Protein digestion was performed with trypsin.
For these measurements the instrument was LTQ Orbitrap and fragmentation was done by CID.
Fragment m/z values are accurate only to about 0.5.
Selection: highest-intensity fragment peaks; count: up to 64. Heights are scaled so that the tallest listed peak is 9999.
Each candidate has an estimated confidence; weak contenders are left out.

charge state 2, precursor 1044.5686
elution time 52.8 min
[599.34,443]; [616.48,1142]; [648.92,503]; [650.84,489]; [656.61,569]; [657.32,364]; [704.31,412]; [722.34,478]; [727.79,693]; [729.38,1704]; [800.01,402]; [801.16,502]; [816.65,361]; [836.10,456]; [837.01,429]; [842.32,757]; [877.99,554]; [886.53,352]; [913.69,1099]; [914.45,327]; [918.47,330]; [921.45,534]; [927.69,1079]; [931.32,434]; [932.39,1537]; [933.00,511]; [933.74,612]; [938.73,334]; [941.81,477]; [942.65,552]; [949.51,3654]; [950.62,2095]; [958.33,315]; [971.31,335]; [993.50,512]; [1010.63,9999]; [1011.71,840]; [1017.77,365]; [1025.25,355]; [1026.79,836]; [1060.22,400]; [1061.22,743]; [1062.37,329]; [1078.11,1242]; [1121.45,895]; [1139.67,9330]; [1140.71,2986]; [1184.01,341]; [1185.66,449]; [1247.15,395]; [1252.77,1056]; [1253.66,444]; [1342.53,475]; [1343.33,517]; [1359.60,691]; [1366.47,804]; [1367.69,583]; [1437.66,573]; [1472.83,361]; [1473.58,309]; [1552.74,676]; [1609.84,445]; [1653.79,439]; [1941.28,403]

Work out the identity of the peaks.
ion	m/z
y5	616.48
y6	729.38
y7	842.32
y8	913.69
y9	1010.63
y10	1139.67
y11	1252.77
y12	1366.47
y13	1437.66
y14	1552.74
y15	1653.79
y16++	877.99
y17++	927.69
b7	722.34
b9	949.51
b13	1359.60
b14	1472.83
y5-NH3	599.34
y9-NH3	993.50
y10-H2O	1121.45
b7-H2O	704.31
b9-H2O	931.32
b9-NH3	932.39
b13-NH3	1342.53
a9	921.45
b9 isotope	950.62
y9 isotope	1011.71
y10 isotope	1140.71
y11 isotope	1253.66

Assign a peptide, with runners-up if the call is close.
SFVTTDANIEPALLDQLLK [very high]

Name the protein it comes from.
Arginine biosynthesis bifunctional protein ArgJ (argJ, A0ABY6HDT3, Acetobacterium wieringae), residues 193 to 211.

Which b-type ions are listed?
b7, b9, b13 and b14.